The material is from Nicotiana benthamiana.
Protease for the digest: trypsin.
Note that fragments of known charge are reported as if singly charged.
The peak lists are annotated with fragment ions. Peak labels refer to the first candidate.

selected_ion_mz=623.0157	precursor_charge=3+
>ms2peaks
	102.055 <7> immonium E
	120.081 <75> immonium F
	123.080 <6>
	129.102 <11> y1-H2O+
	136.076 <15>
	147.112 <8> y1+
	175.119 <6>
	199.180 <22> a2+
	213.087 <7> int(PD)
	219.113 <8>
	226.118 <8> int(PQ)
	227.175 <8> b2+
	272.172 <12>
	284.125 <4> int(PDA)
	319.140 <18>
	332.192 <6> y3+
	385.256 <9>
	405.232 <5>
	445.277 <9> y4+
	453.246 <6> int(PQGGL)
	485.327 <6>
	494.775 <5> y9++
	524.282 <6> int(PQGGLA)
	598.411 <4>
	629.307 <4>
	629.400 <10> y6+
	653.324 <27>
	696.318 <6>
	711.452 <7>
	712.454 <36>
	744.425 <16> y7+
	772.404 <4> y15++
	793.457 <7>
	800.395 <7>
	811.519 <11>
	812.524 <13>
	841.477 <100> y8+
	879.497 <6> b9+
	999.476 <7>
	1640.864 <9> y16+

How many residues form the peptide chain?
Its length is 18 residues.

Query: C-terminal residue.
That is lysine (K).

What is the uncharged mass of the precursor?
1866.025 Da, i.e. (m/z − 1.00728) × 3.

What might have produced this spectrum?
{"LIPQGGLAEFPDAILNAK": "99%"}

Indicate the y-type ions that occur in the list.
y1, y3, y4, y6, y7, y8, y9, y15 and y16.

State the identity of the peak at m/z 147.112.
It is y1+ at m/z 147.112: the last residue (K), charge 1+.

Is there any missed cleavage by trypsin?
Count: 0.

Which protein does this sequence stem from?
AT-rich interactive domain-containing protein 4 (LOC104230876, A0A1U7X5B9, Nicotiana sylvestris), residues 344 to 361; the same sequence is also encoded elsewhere (other genes: 2).